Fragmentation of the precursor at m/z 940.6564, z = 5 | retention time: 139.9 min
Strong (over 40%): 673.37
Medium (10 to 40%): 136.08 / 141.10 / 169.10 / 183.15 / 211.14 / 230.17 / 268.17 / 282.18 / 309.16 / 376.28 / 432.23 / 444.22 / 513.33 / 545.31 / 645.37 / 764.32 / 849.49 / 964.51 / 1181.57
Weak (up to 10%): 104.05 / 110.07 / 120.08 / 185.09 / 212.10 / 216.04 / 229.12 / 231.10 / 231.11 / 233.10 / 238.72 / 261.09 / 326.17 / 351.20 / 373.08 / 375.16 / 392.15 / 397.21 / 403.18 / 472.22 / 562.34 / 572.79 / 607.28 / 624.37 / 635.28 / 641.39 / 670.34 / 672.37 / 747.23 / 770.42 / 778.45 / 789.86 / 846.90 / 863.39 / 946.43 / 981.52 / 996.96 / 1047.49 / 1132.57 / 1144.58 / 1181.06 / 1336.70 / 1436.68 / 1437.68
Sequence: [TMT6plex]-SDLQPPNYYEVMEFDPLAPAVTTEAIY[Phospho]EEIDAHQHK[TMT6plex]
Match probability: 0.98
PTMs: a TMT 6/10/11-plex tag on the N-terminus, phosphorylation on Y27 and a TMT 6/10/11-plex tag on K36 | Elemental formula: C203[13C]8H315N46[15N]2O69PS | Monoisotopic mass: 4698.2283 Da | Error: +3.7 ppm | Share of listed intensity explained: 89% | Bonds covered: 18 of 35 | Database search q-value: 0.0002 | Source protein: TOM1-like protein 1 (TOM1L1, O75674) | Residues: 434-469 | Organism: Homo sapiens | Observed mass: 4698.246 Da | Order not fixed by the main ion series: S1-D2, P6-N7, Y9-E10, V11-A18, P19-V21, E24-I26, Y27-I30
Assignments: 104.05 (imm M), 110.07 (imm H), 120.08 (imm F), 136.08 (imm Y), 141.10 (int. AP-CO), 169.10 (int. AP), 183.15 (int. PL-CO), 211.14 (int. PL), 212.10 (int. PN), 216.04 (imm Y(ph)), 229.12 (int. DL), 230.17 (cleaved tag), 231.10 (int. TE), 231.11 (int. VM), 233.10 (int. ME-CO), 261.09 (int. ME), 268.17 (int. PAV), 282.18 (int. PLA), 309.16 (int. PPN), 326.17 (int. DPL), 373.08 (int. Y[Phospho]E), 375.16 (int. PNY), 376.28 (y1), 392.15 (int. EFD), 397.21 (int. DPLA), 403.18 (int. HQH), 432.23 (b2), 472.22 (int. PPNY), 513.33 (y2), 545.31 (b3), 624.37 (y3-NH3), 635.28 (int. PPNYY), 641.39 (y3), 645.37 (a4), 673.37 (b4), 764.32 (int. PPNYYE), 770.42 (b5), 778.45 (y4), 789.86 (y10++), 849.49 (y5), 946.43 (y13++), 964.51 (y6), 981.52 (b7), 996.96 (y14++), 1047.49 (y15++), 1144.58 (b8), 1181.06 (y18++), 1181.57 (y18++ 13C), 1436.68 (b10), 1437.68 (b10 13C)

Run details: Derived from Homo sapiens. Recorded for this sample: material: epithelial cells; health: HER2-positive breast cancer; extract: phosphotyrosine immunoprecipitation and IMAC phosphopeptide enrichment. Cleavage enzyme: trypsin. Spectra were acquired by HCD fragmentation; the instrument was Q Exactive.